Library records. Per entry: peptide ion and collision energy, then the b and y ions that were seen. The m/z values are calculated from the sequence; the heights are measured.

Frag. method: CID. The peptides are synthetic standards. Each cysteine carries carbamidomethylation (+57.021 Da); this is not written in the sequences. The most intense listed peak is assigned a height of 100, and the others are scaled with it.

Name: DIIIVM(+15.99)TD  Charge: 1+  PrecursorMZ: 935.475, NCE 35
342.2024 14 b(3)
382.1279 10 y(3)
455.2864 21 b(4)
481.1963 23 y(4)
554.3548 53 b(5)
594.2803 17 y(5)
701.3902 93 b(6)
707.3644 24 y(6)
802.4379 100 b(7)
820.4485 5 y(7)

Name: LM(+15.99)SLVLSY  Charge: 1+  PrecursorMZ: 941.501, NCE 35
348.1588 14 b(3)
382.1973 5 y(3)
461.2428 15 b(4)
481.2657 4 y(4)
560.3112 59 b(5)
594.3497 4 y(5)
673.3953 100 b(6)
681.3818 12 y(6)
760.4274 79 b(7)
828.4172 3 y(7)

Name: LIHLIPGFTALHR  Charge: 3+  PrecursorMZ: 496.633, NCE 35
175.1190 14 y(1)
213.1346 5 y(3)²⁺
227.1754 14 b(2)
248.6532 10 y(4)²⁺
299.1770 33 y(5)²⁺
312.1779 33 y(2)
364.2343 62 b(3)
372.7112 14 y(6)²⁺
425.2619 67 y(3)
446.2762 19 b(8)²⁺
449.7483 90 y(8)²⁺
477.3184 33 b(4)
506.2903 33 y(9)²⁺
532.3186 10 b(10)²⁺
562.8324 48 y(10)²⁺
590.4025 33 b(5)
597.3467 52 y(5)
631.3618 100 y(11)²⁺
657.3901 14 b(12)²⁺
687.9039 10 y(12)²⁺
744.4152 19 y(6)
891.5451 19 b(8)
898.4894 24 y(8)

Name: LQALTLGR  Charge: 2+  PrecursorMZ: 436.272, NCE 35
232.1404 3 y(2)
242.1499 39 b(2)
313.1870 16 b(3)
345.2245 5 y(3)
379.7296 5 y(7)²⁺
426.2711 8 b(4)
446.2722 16 y(4)
527.3188 2 b(5)
559.3562 19 y(5)
630.3933 100 y(6)
640.4028 2 b(6)
758.4519 1 y(7)

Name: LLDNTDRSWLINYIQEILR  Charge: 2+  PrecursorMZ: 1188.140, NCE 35
401.2871 2 y(3)
530.3297 2 y(4)
607.8118 1 b(10)²⁺
658.3882 3 y(5)
672.3199 1 b(6)
771.4723 4 y(6)
802.9070 1 b(13)²⁺
828.4210 3 b(7)
852.4832 77 y(13)²⁺
909.9967 7 y(14)²⁺
915.4531 3 b(8)
934.5356 7 y(7)
960.5205 5 y(15)²⁺
987.9996 2 b(16)²⁺
1017.5420 100 y(16)²⁺
1048.5786 12 y(8)
1075.0554 5 y(17)²⁺
1101.0837 2 b(18)²⁺
1101.5323 5 b(9)
1131.5975 1 y(18)²⁺
1161.6626 11 y(9)
1214.6165 3 b(10)
1274.7467 7 y(10)
1327.7004 8 b(11)
1441.7434 4 b(12)
1460.8260 9 y(11)
1547.8580 14 y(12)
1604.8068 2 b(13)
1717.8907 3 b(14)
1845.9493 1 b(15)
1974.9919 5 b(16)

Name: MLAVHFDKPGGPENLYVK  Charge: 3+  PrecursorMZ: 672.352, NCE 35
245.1318 6 b(2)
246.1812 2 y(2)
316.1689 14 b(3)
409.2445 1 y(3)
415.2374 2 b(4)
431.7371 1 y(7)²⁺
537.2849 16 y(10)²⁺
552.2963 8 b(5)
601.3324 8 y(11)²⁺
636.3715 3 y(5)
658.8459 9 y(12)²⁺
690.3425 1 b(13)²⁺
699.3647 4 b(6)
732.3801 40 y(13)²⁺
747.3639 3 b(14)²⁺
800.9095 100 y(14)²⁺
803.9059 8 b(15)²⁺
814.3916 5 b(7)
850.4437 21 y(15)²⁺
862.4669 4 y(7)
885.9623 60 y(16)²⁺
919.4883 3 y(8)
934.9718 11 b(17)²⁺
942.4866 15 b(8)
976.5098 4 y(9)
1073.5626 14 y(10)
1201.6576 3 y(11)
1316.6844 2 y(12)